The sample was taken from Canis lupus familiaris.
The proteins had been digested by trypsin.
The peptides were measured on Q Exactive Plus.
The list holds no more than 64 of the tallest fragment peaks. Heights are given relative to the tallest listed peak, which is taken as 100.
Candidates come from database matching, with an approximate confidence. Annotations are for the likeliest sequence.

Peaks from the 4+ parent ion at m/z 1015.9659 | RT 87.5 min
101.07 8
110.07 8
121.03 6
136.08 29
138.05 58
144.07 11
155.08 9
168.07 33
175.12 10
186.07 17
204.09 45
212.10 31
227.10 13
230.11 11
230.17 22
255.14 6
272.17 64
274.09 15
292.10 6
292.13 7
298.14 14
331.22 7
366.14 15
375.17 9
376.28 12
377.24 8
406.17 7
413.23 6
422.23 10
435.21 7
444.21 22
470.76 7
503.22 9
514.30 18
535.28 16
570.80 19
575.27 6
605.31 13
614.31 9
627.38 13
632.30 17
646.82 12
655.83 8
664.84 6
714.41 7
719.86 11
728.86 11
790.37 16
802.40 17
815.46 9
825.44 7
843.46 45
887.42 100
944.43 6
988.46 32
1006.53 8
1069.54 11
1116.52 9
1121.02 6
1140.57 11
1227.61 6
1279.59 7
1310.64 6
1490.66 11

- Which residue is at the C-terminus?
  Arginine, symbol R.

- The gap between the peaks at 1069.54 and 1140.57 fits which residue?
  Taking the difference yields 71.03, in agreement with alanine (A), residue mass 71.04.

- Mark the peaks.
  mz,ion
175.12,y1
272.17,y2
575.27,y5
632.30,y6
790.37,y8
887.42,y9
444.21,y9++
988.46,y10
1116.52,y11
1279.59,y12
1490.66,y14
377.24,b1
514.30,b2
627.38,b3
714.41,b4
843.46,b5
422.23,b5++
470.76,b6++
1069.54,b7
535.28,b7++
1140.57,b8
570.80,b8++
1227.61,b9
614.31,b9++
664.84,b10++
728.86,b11++
802.40,b12++
1121.02,b17++
255.14,y2-NH3
435.21,y9-H2O++
825.44,b5-H2O
413.23,b5-H2O++
605.31,b9-H2O++
1310.64,b10-H2O
655.83,b10-H2O++
719.86,b11-H2O++
815.46,a5
155.08,internal PG
212.10,internal PN
227.10,internal EP
230.11,internal TQ
292.13,internal YQ
298.14,internal PEA
375.17,internal PNY
406.17,internal QNY
503.22,internal PNYQ
101.07,imm(Q)
110.07,imm(H)
136.08,imm(Y)
230.17,cleaved tag

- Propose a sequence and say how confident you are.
  - (+229.16)-FHLSEPEASTQFMTQNYQDSPNYQTPGTGSSEPR [0.99]

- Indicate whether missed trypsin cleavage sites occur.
  It has none.